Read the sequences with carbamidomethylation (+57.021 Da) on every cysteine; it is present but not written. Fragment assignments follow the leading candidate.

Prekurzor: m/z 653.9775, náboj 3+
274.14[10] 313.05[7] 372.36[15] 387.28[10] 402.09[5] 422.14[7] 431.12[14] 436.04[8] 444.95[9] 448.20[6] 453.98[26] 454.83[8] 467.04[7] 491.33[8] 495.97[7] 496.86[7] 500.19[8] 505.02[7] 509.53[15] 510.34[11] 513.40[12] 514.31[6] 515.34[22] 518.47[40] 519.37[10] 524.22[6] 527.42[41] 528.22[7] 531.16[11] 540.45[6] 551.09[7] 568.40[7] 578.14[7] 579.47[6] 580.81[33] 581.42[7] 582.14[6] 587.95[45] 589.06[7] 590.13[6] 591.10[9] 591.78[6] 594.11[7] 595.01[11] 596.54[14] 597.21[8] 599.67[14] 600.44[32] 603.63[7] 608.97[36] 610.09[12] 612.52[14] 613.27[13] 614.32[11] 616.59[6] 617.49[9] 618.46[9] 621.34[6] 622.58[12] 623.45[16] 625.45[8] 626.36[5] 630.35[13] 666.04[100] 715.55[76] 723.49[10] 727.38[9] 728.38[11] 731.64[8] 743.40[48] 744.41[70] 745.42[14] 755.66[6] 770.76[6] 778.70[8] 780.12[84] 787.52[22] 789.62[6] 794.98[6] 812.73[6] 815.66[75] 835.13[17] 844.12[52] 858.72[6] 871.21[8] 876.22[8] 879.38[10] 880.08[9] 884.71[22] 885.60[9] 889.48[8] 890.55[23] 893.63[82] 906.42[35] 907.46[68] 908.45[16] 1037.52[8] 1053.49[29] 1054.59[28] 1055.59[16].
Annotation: 274.14 -> y2; 372.36 -> b7^2; 387.28 -> y3; 453.98 -> b8^2; 500.19 -> b5; 515.34 -> y4; 527.42 -> b9^2; 608.97 -> b10^2; 630.35 -> y5; 666.04 -> b11^2; 723.49 -> b12^2; 727.38 -> y6-NH3; 743.40 -> b7; 744.41 -> y6; 745.42 -> y6 isotope; 787.52 -> b13^2; 844.12 -> b14^2; 893.63 -> b15^2; 906.42 -> b8; 907.46 -> y7; 908.45 -> y7 isotope; 1037.52 -> y8-NH3; 1053.49 -> b9
Peptide call: RGQGTNEYFYNDQLVR
How sure: good
Chemical formula: C85H126N26O28
Theoretical neutral mass: 1958.9235 Da
Precursor mass error: -6.5 ppm
Cleavages seen: 10 of 15
Source protein: Chromosome partition protein Smc (p115, Q5ZZM9)
Taxon: Mesomycoplasma hyopneumoniae
Order not fixed by the main ion series: R1-T5, N6-E7

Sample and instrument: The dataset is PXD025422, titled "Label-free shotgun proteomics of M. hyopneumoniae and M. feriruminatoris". The study covers Mesomycoplasma hyopneumoniae 232 and Mycoplasma feriruminatoris. Sample conditions: strain: 232; material: cells; medium: Hayflick medium without glucose with 0.5% sodium pyruvate; time: 48 h growth. The digesting enzyme was trypsin. The peptide ions were fragmented by CID; the mass spectrometer was LTQ Orbitrap Velos. Fragment m/z values are accurate only to about 0.5.